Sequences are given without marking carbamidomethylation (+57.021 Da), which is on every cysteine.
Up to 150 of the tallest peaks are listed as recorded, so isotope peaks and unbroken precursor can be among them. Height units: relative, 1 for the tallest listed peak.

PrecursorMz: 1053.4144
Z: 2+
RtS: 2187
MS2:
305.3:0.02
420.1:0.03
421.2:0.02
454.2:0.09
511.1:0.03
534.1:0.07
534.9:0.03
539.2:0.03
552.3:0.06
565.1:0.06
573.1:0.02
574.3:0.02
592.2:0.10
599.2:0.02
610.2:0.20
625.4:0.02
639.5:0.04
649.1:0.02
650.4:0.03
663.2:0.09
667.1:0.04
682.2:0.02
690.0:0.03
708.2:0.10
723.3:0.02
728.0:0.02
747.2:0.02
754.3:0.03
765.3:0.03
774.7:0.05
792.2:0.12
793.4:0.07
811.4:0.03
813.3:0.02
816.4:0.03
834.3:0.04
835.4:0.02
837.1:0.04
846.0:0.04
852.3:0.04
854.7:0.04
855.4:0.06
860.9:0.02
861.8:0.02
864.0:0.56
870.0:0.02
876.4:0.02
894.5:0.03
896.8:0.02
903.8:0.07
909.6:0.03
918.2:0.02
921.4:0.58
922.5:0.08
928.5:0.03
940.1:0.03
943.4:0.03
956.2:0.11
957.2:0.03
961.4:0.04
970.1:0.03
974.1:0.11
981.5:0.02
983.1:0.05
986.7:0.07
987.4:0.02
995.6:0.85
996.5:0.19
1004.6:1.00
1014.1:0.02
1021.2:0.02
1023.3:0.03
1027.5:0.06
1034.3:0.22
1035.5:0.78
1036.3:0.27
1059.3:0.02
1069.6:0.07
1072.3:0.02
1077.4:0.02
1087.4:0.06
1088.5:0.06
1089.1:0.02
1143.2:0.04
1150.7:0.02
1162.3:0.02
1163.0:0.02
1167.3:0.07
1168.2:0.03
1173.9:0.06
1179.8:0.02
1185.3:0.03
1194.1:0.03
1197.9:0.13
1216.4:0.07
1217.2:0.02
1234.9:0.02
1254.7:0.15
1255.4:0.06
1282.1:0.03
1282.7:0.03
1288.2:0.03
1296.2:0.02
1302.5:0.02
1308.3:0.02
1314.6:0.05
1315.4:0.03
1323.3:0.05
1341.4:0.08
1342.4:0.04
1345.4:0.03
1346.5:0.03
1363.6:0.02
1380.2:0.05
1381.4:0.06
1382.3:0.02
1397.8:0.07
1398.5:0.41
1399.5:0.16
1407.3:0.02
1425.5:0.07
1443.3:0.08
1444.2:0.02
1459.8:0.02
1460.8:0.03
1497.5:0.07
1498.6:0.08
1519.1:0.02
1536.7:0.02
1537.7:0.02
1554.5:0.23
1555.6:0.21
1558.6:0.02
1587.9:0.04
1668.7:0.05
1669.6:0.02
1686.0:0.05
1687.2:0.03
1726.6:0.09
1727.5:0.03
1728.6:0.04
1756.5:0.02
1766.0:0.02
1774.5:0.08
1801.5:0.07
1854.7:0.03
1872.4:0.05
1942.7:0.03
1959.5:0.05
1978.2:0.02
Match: S(ph)PDGDGVGSGYIEENEDASK
Confidence: 0.99
Modifications: phosphorylation on S1; Theoretical neutral mass: 2104.8110 Da; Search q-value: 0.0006; Source protein: F-box only protein 9 (Fbxo9, Q8BK06); Location: 126-145; Organism: Mus musculus
Ions assigned: 420.1 [y4]; 663.2 [y6]; 792.2 [y7]; 921.4 [y8]; 1034.3 [y9]; 1254.7 [y11]; 1341.4 [y12]; 1398.5 [y13]; 1497.5 [y14]; 1554.5 [y15]; 1726.6 [y17]; 864.0 [y17²⁺]; 708.2 [b7]; 765.3 [b8]; 1072.3 [b11]; 1185.3 [b12]; 1314.6 [b13]; 1443.3 [b14]; 1801.5 [b17]; 1959.5 [b19]; 1536.7 [y15-H2O]; 454.2 [b5-H3PO4]; 534.1 [b5-H2O]; 511.1 [b6-H3PO4]; 610.2 [b7-H3PO4]; 690.0 [b7-H2O]; 667.1 [b8-H3PO4]; 747.2 [b8-H2O]; 754.3 [b9-H3PO4]; 834.3 [b9-H2O]; 811.4 [b10-H3PO4]; 974.1 [b11-H3PO4]; 1087.4 [b12-H3PO4]; 1167.3 [b12-H2O]; 1216.4 [b13-H3PO4]; 1345.4 [b14-H3PO4]; 1425.5 [b14-H2O]; 1774.5 [b18-H3PO4]; 1854.7 [b18-H2O]; 1942.7 [b19-NH3]; 1004.6 [precursor-H3PO4²⁺]; 534.9 [b5-H2O+i]; 793.4 [y7+i]; 922.5 [y8+i]; 1168.2 [b12-H2O+i]; 1217.2 [b13-H3PO4+i]; 1315.4 [b13+i]; 1342.4 [y12+i]; 1346.5 [b14-H3PO4+i]; 1399.5 [y13+i]; 1444.2 [b14+i]; 1498.6 [y14+i]; 1555.6 [y15+i]; 1727.5 [y17+i]

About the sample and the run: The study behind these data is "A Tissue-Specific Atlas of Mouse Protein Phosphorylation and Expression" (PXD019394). Origin (species): Mus musculus. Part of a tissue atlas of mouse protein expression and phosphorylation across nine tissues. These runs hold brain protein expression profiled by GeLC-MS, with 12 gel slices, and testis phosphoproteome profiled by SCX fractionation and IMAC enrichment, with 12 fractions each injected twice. Sample details: run type: fraction series; material: testis; extract: phosphopeptides, SCX-IMAC enrichment; fraction: 3. The peptides come from proteins digested with trypsin. Setup: LTQ Orbitrap, CID. The fragment scans are low resolution (about ±0.5 m/z).